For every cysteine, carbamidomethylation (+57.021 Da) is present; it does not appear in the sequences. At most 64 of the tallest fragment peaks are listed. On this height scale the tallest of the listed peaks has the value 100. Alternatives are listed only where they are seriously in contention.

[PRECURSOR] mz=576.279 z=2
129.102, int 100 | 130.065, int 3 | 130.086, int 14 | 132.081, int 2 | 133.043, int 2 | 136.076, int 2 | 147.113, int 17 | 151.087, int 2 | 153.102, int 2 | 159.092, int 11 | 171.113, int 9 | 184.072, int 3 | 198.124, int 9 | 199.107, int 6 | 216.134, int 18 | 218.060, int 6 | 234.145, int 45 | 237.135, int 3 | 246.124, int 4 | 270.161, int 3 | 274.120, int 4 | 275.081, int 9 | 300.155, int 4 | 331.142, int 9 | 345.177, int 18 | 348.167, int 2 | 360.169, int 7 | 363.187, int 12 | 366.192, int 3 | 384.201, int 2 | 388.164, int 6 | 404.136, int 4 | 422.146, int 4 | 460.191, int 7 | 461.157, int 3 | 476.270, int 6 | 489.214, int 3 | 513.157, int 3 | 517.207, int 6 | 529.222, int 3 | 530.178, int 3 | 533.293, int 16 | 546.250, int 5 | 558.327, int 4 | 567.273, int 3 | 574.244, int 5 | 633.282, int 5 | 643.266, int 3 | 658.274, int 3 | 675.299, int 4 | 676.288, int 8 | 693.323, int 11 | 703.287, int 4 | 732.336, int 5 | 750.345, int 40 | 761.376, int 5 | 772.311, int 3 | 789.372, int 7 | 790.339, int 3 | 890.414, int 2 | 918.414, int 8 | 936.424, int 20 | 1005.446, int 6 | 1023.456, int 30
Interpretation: KSWGCGLESK
P(correct): 99%
Other candidates: none close
Modified residues: only the fixed ones
Matched intensity: 83%
Bond coverage: 9 of 9
Matched peaks:
129.102: y1-H2O
130.086: y1-NH3
133.043: immonium C(cam)
147.113: y1
159.092: immonium W
171.113: int. GL
198.124: b2-H2O
199.107: b2-NH3
216.134: b2
218.060: int. GC
234.145: y2
246.124: int. SW-CO
274.120: int. SW
275.081: int. GCG
300.155: int. GLE
331.142: int. SWG
345.177: y3-H2O
363.187: y3
384.201: b3-H2O
388.164: int. GCGL
404.136: int. WGC
461.157: int. WGCG
476.270: y4
533.293: y5
567.273: prec-H2O^2
658.274: b6-H2O
676.288: b6
693.323: y6
732.336: y7-H2O
750.345: y7
761.376: a7
789.372: b7
890.414: a8
918.414: b8
936.424: y8
1005.446: b9
1023.456: y9

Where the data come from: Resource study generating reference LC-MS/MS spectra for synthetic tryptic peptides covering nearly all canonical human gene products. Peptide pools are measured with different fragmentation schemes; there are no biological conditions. Fragmentation technique: HCD. These are synthetic peptides, not a digest.